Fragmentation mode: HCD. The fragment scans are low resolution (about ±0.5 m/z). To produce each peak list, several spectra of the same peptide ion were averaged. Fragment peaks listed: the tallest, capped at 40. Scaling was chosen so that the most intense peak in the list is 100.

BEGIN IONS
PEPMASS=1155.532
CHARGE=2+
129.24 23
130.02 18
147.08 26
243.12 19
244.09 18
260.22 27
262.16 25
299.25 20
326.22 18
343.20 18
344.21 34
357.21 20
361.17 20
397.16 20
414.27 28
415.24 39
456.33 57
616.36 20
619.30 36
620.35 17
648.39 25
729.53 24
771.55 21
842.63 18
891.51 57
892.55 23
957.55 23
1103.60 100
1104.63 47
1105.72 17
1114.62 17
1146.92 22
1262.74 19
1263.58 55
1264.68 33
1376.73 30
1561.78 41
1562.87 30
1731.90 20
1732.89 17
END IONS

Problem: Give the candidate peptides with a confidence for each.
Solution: QMTAFGLGQLC[Carbamidomethyl]PDGGEC[Carbamidomethyl]LLDK [0.99]

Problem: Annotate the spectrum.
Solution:
  147.08 y1
  262.16 y2
  648.39 y5
  891.51 y8
  1103.60 y10
  1263.58 y11
  1376.73 y12
  1561.78 y14
  1731.90 y16
  260.22 b2
  361.17 b3
  129.24 y1-18
  357.21 y3-18
  243.12 b2-17
  343.20 b3-18
  344.21 b3-17
  414.27 b4-18
  415.24 b4-17
  619.30 b6-17
  1146.92 parent-18(2+)
  620.35 b6-17+i
  892.55 y8+i
  1104.63 y10+i
  1264.68 y11+i
  1562.87 y14+i
  1732.89 y16+i

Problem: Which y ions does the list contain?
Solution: y1, y2, y5, y8, y10, y11, y12, y14 and y16.

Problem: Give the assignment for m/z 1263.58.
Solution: m/z 1263.58 is due to y11, that is, the last 11 residues (CPDGGECLLDK), charge 1+.

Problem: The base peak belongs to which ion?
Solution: The signal at m/z 1103.60 corresponds to y10, namely the last 10 residues (PDGGECLLDK), charge 1+.